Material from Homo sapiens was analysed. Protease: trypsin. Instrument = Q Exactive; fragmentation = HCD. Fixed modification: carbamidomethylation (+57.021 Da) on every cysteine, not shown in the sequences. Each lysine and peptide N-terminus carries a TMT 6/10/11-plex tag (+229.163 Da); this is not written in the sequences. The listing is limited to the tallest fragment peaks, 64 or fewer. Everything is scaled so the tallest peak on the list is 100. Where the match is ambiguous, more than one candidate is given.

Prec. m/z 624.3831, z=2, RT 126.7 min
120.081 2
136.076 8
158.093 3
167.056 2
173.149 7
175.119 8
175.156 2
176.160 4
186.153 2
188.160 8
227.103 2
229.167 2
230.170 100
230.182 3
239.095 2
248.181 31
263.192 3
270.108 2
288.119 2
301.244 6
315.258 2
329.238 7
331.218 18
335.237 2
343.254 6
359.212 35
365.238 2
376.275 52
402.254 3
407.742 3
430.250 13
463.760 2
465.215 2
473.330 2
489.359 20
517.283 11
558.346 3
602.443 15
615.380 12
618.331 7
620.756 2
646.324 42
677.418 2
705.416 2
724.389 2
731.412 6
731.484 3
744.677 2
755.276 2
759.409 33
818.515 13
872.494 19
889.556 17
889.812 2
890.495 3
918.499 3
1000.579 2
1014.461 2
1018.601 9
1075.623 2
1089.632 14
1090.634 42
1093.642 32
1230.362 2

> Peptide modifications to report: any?
No, none.

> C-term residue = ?
That is lysine (K).

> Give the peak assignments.
y1 at 376.275, y2 at 489.359, y3 at 602.443, y4 at 731.484, y5 at 818.515, y6 at 889.556, b1 at 359.212, b2 at 430.250, b3 at 517.283, b4 at 646.324, b5 at 759.409, b6 at 872.494, a1 at 331.218, a2 at 402.254, a4 at 618.331, a5 at 731.412, precursor-H2O 2+ at 615.380, internal-ASE-H2O at 270.108, internal-ASE at 288.119, cleaved tag at 230.170

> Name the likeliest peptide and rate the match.
EASELLK (confidence 99%)